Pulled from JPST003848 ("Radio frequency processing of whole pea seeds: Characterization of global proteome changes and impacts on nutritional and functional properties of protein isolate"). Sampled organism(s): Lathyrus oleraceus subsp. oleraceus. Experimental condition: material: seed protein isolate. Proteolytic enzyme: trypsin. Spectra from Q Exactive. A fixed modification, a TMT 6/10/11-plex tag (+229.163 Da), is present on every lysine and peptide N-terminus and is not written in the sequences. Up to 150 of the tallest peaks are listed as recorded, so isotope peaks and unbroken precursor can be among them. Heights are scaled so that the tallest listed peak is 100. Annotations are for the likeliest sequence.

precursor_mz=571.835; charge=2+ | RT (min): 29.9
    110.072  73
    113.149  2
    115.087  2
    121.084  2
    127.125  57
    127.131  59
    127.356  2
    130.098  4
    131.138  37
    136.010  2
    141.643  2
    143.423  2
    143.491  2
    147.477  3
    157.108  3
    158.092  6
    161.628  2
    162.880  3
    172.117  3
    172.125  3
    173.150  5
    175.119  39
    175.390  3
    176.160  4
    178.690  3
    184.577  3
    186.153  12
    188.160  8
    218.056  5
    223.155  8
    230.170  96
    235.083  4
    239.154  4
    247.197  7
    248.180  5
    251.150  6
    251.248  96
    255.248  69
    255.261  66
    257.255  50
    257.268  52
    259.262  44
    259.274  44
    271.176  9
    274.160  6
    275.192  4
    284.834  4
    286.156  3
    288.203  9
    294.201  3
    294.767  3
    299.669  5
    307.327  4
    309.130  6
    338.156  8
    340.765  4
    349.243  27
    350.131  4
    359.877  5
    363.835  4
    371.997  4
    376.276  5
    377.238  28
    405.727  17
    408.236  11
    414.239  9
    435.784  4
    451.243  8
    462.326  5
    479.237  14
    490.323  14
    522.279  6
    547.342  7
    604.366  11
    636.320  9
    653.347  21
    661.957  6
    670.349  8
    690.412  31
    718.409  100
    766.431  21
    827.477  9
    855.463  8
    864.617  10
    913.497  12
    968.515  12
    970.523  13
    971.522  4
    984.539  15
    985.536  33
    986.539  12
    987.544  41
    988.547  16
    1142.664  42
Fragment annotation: immonium H (110.072); tag reporter (127.125); tag reporter (127.131); tag reporter (131.138); y1-H2O (157.108); y1-NH3 (158.092); y1 (175.119); intact tag (230.170); y2-NH3 (271.176); y2 (288.203); int GNH (309.130); a1 (349.243); b1 (377.238); y3-NH3 (408.236); a2 (462.326); b2 (490.323); y4-NH3 (522.279); b3 (547.342); b4 (604.366); y6-NH3 (636.320); y6 (653.347); a5 (690.412); b5 (718.409); y7 (766.431); a6 (827.477); b6 (855.463); p (1142.664)
Peptide matches:
1. FIGGNHIR | high
Calculated monoisotopic mass: 1141.6559 Da
Explained intensity: 47%
Bond coverage: 7 of 7
Taxon: Pisum sativum
Neutral mass: 1141.655 Da
Order taken from the database: none